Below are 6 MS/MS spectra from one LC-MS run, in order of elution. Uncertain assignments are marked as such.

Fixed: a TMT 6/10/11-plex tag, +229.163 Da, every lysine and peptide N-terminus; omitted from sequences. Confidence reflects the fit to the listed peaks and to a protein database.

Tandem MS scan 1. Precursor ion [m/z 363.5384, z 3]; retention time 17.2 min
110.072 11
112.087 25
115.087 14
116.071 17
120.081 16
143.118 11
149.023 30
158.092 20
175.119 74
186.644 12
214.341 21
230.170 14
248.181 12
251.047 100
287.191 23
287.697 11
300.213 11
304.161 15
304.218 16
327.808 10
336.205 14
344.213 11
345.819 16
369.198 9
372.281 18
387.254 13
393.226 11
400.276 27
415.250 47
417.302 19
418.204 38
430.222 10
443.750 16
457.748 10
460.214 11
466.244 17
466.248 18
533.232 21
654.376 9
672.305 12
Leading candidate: GIRDNER - 90%
Mass error: -0.3 ppm
Bond coverage: 6 of 6
Fragment assignments:
immonium R-NH3 112.087
y1-NH3 158.092
y1 175.119
whole tag 230.170
b1 287.191
y2 304.161
b4²⁺ 336.205
a2 372.281
b5²⁺ 393.226
b2 400.276
y3 418.204
b6²⁺ 457.748
y4 533.232
b4-NH3 654.376
y5-NH3 672.305

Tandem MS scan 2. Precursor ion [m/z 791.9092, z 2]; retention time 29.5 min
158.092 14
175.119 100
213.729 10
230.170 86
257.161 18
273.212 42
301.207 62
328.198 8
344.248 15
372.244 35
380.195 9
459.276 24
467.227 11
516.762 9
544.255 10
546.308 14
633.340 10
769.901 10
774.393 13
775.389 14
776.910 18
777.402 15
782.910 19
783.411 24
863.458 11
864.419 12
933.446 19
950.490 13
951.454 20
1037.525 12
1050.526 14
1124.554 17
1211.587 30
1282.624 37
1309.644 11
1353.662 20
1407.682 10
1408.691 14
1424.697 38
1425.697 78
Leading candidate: AASSSSGSSVSTAVR - 99%
Mass error: -7.7 ppm
Bond coverage: 11 of 14
Fragment assignments:
y1-NH3 158.092
y1 175.119
whole tag 230.170
y2-NH3 257.161
a1 273.212
b1 301.207
y3-NH3 328.198
a2 344.248
b2 372.244
b3 459.276
b4 546.308
b5 633.340
prec-H2O²⁺ 782.910
prec-H2O²⁺ M+1 783.411
y9 863.458
b8 864.419
b9-H2O 933.446
y10 950.490
b9 951.454
y11 1037.525
b10 1050.526
y12 1124.554
y13 1211.587
y14 1282.624
b13 1309.644

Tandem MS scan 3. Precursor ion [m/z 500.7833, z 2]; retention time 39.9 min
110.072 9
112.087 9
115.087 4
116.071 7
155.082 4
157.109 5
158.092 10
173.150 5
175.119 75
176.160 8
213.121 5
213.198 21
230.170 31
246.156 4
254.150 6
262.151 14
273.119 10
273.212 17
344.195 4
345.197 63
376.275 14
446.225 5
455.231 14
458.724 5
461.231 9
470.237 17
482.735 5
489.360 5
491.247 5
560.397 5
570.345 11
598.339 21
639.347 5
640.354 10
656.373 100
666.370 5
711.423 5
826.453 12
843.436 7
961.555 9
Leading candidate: DPGVLDR - 75%
Fragment assignments:
immonium R-NH3 112.087
PG internal 155.082
y1-H2O 157.109
y1-NH3 158.092
y1 175.119
whole tag 230.170
PGV internal 254.150
y2-NH3 273.119
b1 345.197
a4 570.345
b4 598.339
y6-NH3 639.347
y6 656.373
b5 711.423
b6 826.453

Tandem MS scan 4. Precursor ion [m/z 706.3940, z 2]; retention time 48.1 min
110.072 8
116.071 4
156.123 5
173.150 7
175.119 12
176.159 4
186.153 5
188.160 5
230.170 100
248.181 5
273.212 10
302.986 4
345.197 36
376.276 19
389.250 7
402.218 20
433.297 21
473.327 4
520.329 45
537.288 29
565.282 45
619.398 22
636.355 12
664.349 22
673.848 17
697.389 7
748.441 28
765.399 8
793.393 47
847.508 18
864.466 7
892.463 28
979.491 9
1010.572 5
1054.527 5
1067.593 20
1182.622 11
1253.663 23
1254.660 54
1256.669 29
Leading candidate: SYSPERSK - 60%; or PYTEATSGK - 20%
The evidence is split between these peptides.
Fragment assignments (first sequence):
whole tag 230.170
y1 376.276
a4 636.355
b4 664.349
prec-H2O²⁺ 697.389
y4 748.441
a5 765.399
b5 793.393

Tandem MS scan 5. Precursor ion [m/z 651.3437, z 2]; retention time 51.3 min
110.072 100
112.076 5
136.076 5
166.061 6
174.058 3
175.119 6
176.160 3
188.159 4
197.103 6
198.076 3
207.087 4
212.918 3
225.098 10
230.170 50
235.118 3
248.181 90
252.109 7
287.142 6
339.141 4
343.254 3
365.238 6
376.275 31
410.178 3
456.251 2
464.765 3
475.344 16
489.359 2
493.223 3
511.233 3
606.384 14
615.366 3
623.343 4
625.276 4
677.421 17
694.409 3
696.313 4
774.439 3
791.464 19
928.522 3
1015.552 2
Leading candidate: GSM[Oxidation]EFEK - 50%
Fragment assignments:
whole tag 230.170
y1 376.275

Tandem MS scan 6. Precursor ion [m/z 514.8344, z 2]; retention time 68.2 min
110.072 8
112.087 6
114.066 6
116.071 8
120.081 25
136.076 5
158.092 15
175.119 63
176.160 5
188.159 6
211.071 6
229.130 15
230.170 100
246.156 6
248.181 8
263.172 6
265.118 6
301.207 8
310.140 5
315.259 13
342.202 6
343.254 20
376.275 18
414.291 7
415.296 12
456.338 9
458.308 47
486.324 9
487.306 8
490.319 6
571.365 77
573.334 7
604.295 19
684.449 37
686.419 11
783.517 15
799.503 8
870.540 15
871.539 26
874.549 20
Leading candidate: LLDIVAR - 90%
Mass error: -4.9 ppm
Bond coverage: 6 of 6
Fragment assignments:
immonium R-NH3 112.087
y1-NH3 158.092
y1 175.119
y2-NH3 229.130
whole tag 230.170
y2 246.156
a1 315.259
LDI internal 342.202
b1 343.254
b2 456.338
y4 458.308
b3 571.365
y5 573.334
b4 684.449
y6 686.419
b5 783.517

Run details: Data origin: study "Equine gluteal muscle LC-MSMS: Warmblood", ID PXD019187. Sample from Equus caballus. The study asks which molecular changes drive myofibrillar myopathy (MFM) in Warmblood horses. Gluteus medius biopsies from 5 MFM and 4 control Warmblood horses were profiled by TMT10 quantitative proteomics alongside a separate mRNA-seq dataset. Snap-frozen gluteal muscle in RIPA buffer; FASP trypsin digest; C18 desalting; TMT10 labelling, pooled; OFFGEL fractionation into 12 fractions; EASY-nLC 1200 C18 nano-LC; Q Exactive HF-X, top 20 HCD. Experimental condition: strain: Warmblood; material: gluteus medius muscle; mixed groups: myofibrillar myopathy and control horses in one TMT10 set; extract: RIPA buffer protein extract, tryptic peptides. The proteins had been digested by trypsin.